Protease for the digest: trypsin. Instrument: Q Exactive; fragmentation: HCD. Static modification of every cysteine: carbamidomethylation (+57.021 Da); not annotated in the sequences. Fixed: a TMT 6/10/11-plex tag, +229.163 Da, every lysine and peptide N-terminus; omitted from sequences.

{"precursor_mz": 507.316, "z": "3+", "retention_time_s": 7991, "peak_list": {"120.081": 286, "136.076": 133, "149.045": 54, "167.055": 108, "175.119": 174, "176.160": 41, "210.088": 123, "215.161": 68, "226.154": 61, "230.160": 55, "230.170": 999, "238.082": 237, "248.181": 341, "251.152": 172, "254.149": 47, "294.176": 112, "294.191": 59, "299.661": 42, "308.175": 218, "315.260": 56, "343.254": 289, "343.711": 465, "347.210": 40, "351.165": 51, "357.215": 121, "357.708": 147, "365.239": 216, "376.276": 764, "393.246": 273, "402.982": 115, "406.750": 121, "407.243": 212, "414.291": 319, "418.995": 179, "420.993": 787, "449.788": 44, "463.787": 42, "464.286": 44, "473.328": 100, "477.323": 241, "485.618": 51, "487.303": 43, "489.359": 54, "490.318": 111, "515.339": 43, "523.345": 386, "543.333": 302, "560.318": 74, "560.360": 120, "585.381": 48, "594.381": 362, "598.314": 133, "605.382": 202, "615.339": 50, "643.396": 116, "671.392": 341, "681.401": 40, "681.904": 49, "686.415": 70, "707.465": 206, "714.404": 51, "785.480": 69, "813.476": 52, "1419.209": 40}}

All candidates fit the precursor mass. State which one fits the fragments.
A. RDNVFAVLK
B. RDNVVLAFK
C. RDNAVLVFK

Which one? B, RDNVVLAFK. b and y ions matched to peaks: 7 for A, 12 for B and 5 for C.

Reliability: high
Interpreted peaks:
120.081 → immonium F
230.170 → intact tag
251.152 → b2++
299.661 → b3-NH3++
308.175 → b3++
357.708 → b4++
376.276 → y1
407.243 → b5++
463.787 → b6++
464.286 → b6++ isotope
523.345 → y2
594.381 → y3
598.314 → b3-NH3
615.339 → b3
686.415 → a4
707.465 → y4
714.404 → b4
785.480 → a5
813.476 → b5